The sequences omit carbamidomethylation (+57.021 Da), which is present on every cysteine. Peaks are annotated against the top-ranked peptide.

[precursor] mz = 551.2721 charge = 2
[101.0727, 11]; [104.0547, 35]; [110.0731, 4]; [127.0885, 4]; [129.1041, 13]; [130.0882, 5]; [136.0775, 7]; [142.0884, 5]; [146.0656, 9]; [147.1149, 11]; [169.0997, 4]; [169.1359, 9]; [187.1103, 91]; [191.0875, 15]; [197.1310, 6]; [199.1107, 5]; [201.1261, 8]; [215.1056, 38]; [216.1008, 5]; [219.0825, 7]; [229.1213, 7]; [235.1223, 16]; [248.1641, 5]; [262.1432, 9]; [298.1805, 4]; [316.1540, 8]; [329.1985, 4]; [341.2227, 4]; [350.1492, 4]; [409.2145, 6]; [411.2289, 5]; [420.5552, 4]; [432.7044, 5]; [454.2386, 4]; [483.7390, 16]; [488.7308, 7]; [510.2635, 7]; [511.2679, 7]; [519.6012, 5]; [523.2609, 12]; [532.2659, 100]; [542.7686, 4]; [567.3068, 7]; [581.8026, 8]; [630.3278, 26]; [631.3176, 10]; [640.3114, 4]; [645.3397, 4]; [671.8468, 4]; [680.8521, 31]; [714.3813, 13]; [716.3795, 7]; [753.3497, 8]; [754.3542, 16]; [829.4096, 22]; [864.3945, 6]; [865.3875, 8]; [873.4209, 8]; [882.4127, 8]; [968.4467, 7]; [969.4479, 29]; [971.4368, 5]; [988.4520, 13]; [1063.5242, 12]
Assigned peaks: 101.07 imm Q, 129.10 y1-H2O, 130.09 y1-NH3, 136.08 imm Y, 147.11 y1, 201.13 a2, 229.12 b2, 248.16 y2, 411.23 y3, 631.32 y5, 873.42 y7, 988.45 y8
Peptide matches:
1. IDNQGYYTK (fairly high)
PTMs: none | Theoretical neutral mass: 1100.5138 Da | Error: +14.3 ppm | Matched intensity: 13% | Bonds covered: 6 of 8 | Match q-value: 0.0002 | Observed mass: 1100.530 Da | Order not fixed by the main ion series: N3-Q4, G5-Y6
Further peaks fit a co-eluting peptide: MSQNETFDK (2+), giving 219.08 b2, 262.14 y2, 409.21 y3, 510.26 y4, 753.35 y6, 968.45 y8

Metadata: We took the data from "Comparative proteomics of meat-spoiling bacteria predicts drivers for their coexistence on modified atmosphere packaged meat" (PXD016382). The proteins had been digested by trypsin. For these measurements the instrument was Q Exactive HF-X and fragmentation was done by HCD.